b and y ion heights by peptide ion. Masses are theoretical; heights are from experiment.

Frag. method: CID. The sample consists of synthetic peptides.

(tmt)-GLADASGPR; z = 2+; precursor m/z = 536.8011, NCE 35
175.12:0.02 = y1; 272.17:0.01 = y2; 287.19:0.04 = b1; 329.19:0.02 = y3; 400.28:0.06 = b2
416.23:0.02 = y4; 471.31:0.05 = b3; 487.26:1.00 = y5; 586.34:1.00 = b4; 602.29:0.02 = y6
657.38:0.07 = b5; 673.33:0.05 = y7; 744.41:0.11 = b6; 786.41:0.02 = y8; 801.43:0.12 = b7
898.48:0.03 = b8

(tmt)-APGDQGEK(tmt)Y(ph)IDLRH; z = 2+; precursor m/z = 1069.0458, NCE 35
301.21:0.03 = b1; 425.26:0.56 = y3; 455.28:0.02 = b3; 540.29:0.02 = y4; 570.31:1.00 = b4
621.35:0.07 = b8^2+; 627.33:0.02 = y7^2+; 653.37:0.01 = y5; 691.86:0.02 = y8^2+; 698.37:0.11 = b5
720.37:0.05 = y9^2+; 755.39:0.04 = b6; 841.91:0.13 = y11^2+; 856.92:0.06 = b11^2+; 870.42:0.54 = y12^2+
884.43:0.20 = b7; 896.40:0.10 = y6; 913.46:0.12 = b12^2+; 918.95:0.70 = y13^2+; 991.51:0.59 = b13^2+
1241.69:0.06 = b8; 1253.66:0.10 = y7; 1439.72:0.04 = y9; 1484.72:0.04 = b9; 1567.78:0.12 = y10
1597.80:0.06 = b10; 1712.83:0.66 = b11; 1739.83:0.05 = y12; 1825.91:0.03 = b12; 1836.88:0.07 = y13
1982.01:0.02 = b13

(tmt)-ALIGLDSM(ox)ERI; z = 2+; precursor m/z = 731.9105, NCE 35
301.21:0.14 = b1; 414.29:0.21 = b2; 527.38:0.21 = b3; 584.40:0.07 = b4; 651.31:0.50 = y5
666.36:0.07 = b10^2+; 697.48:0.07 = b5; 812.51:1.00 = b6; 936.45:0.14 = y8; 1049.53:0.07 = y9

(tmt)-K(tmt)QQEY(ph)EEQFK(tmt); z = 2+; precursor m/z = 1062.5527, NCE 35
376.28:0.58 = y1; 523.34:0.53 = y2; 576.76:0.02 = y6^2+; 587.43:1.00 = b1; 608.31:0.04 = b5^2+
651.40:0.62 = y3; 672.83:0.05 = b6^2+; 705.31:0.04 = y8^2+; 715.49:0.66 = b2; 737.35:0.04 = b7^2+
769.34:0.01 = y9^2+; 780.45:0.59 = y4; 801.38:0.37 = b8^2+; 843.55:0.64 = b3; 874.92:0.14 = b9^2+
909.49:0.23 = y5; 972.59:0.82 = b4; 1152.52:0.53 = y6; 1215.62:0.21 = b5; 1281.56:0.08 = y7
1344.66:0.43 = b6; 1473.70:0.82 = b7; 1601.76:0.47 = b8; 1748.83:0.45 = b9

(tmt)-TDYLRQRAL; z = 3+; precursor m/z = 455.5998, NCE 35
331.22:0.01 = b1; 359.24:0.03 = y3; 439.75:0.04 = b5^2+; 446.24:0.41 = b2; 460.28:1.00 = y7^2+
487.30:0.07 = y4; 503.78:0.01 = b6^2+; 609.31:0.24 = b3; 617.35:0.01 = b8^2+; 722.39:0.01 = b4

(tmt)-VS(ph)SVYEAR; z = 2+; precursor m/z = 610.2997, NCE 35
175.12:0.04 = y1; 246.16:1.00 = y2; 329.24:0.12 = b1; 362.68:0.03 = y6^2+; 375.20:0.08 = y3
446.18:0.02 = y7^2+; 496.24:0.14 = b2; 538.26:0.37 = y4; 583.27:0.13 = b3; 637.33:0.08 = y5
682.34:0.15 = b4; 724.36:0.64 = y6; 845.40:0.15 = b5; 891.36:0.06 = y7; 974.44:0.71 = b6
1045.48:0.12 = b7

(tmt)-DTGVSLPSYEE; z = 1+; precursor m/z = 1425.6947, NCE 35
446.24:0.05 = b2; 503.27:0.21 = b3; 602.33:0.43 = b4; 624.25:0.10 = y5; 689.37:0.70 = b5
737.34:0.03 = y6; 802.45:1.00 = b6; 899.50:0.06 = b7; 986.54:0.13 = b8; 1081.50:0.02 = y10
1149.60:0.17 = b9; 1278.64:0.48 = b10

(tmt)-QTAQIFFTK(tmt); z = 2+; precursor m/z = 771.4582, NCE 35
358.23:0.32 = b1; 376.28:0.31 = y1; 442.78:0.12 = y5^2+; 459.28:0.29 = b2; 477.32:0.43 = y2
530.31:0.28 = b3; 624.39:0.46 = y3; 658.37:1.00 = b4; 884.54:0.34 = y5; 918.52:0.40 = b6
1012.60:0.29 = y6; 1065.59:0.26 = b7; 1083.64:0.28 = y7; 1166.64:0.18 = b8; 1184.69:0.51 = y8

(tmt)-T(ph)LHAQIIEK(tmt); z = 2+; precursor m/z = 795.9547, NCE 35
366.25:0.02 = y4^2+; 376.28:0.53 = y1; 411.18:0.24 = b1; 430.28:0.02 = y5^2+; 487.26:0.12 = b6^2+
505.32:0.36 = y2; 524.27:0.08 = b2; 534.32:0.03 = y7^2+; 543.80:0.03 = b7^2+; 590.87:0.05 = y8^2+
608.32:0.06 = b8^2+; 618.40:0.44 = y3; 661.33:0.35 = b3; 731.49:0.47 = y4; 732.36:1.00 = b4
859.55:0.44 = y5; 860.42:0.26 = b5; 930.58:0.71 = y6; 973.51:0.24 = b6; 1067.64:0.78 = y7
1086.59:0.14 = b7; 1180.73:0.85 = y8; 1215.63:0.26 = b8

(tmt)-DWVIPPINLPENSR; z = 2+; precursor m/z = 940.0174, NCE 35
345.20:0.08 = b1; 376.19:0.02 = y3; 531.28:0.16 = b2; 568.81:0.02 = y10^2+; 602.29:0.11 = y5
630.34:0.45 = b3; 715.37:0.07 = y6; 743.43:0.60 = b4; 829.42:0.03 = y7; 840.48:0.02 = b5
1039.55:0.05 = y9; 1050.62:0.01 = b7; 1136.61:1.00 = y10; 1164.66:0.01 = b8; 1249.69:0.15 = y11
1277.75:0.02 = b9; 1348.76:0.05 = y12; 1534.84:0.06 = y13

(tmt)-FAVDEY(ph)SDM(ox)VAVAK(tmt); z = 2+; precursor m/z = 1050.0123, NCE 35
376.28:0.36 = y1; 377.24:0.23 = b1; 447.31:0.45 = y2; 448.28:0.35 = b2; 489.78:0.03 = y7^2+
546.38:0.22 = y3; 547.34:0.39 = b3; 617.42:0.28 = y4; 662.37:1.00 = b4; 716.49:0.14 = y5
719.33:0.02 = y10^2+; 776.84:0.02 = y11^2+; 791.41:0.21 = b5; 861.90:0.12 = y13^2+; 863.52:0.41 = y6
978.55:0.72 = y7; 1034.44:0.11 = b6; 1065.58:0.07 = y8; 1121.48:0.06 = b7; 1236.50:0.69 = b8
1308.61:0.12 = y9; 1383.54:0.08 = b9; 1437.65:0.19 = y10; 1482.61:0.20 = b10; 1552.68:0.23 = y11
1553.64:0.25 = b11; 1651.75:0.12 = y12; 1652.71:0.28 = b12; 1722.79:0.11 = y13; 1723.75:0.23 = b13

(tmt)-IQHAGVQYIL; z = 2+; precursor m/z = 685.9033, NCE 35
343.25:0.01 = b1; 368.72:0.02 = b5^2+; 418.25:0.02 = b6^2+; 471.31:0.03 = b2; 482.28:0.35 = b7^2+
536.31:0.01 = y4; 563.81:1.00 = b8^2+; 608.37:0.05 = b3; 620.36:0.73 = b9^2+; 679.41:0.01 = b4
736.43:0.01 = b5; 835.50:0.08 = b6; 963.56:0.03 = b7

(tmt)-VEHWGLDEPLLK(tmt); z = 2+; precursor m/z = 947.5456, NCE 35
329.24:0.07 = b1; 376.28:0.24 = y1; 458.28:0.30 = b2; 489.36:0.12 = y2; 533.78:0.03 = b7^2+
595.34:0.32 = b3; 598.30:0.03 = b8^2+; 602.44:0.03 = y3; 646.83:0.03 = b9^2+; 699.50:0.77 = y4
703.37:0.04 = b10^2+; 718.91:0.04 = y10^2+; 759.91:0.02 = b11^2+; 781.42:0.30 = b4; 783.43:0.04 = y11^2+
828.54:0.81 = y5; 838.44:0.17 = b5; 951.52:0.04 = b6; 1056.65:0.08 = y7; 1066.55:1.00 = b7
1113.67:0.50 = y8; 1195.59:0.44 = b8; 1292.65:0.01 = b9; 1299.75:0.33 = y9; 1405.73:0.08 = b10
1436.81:0.25 = y10; 1518.82:0.19 = b11; 1565.85:0.08 = y11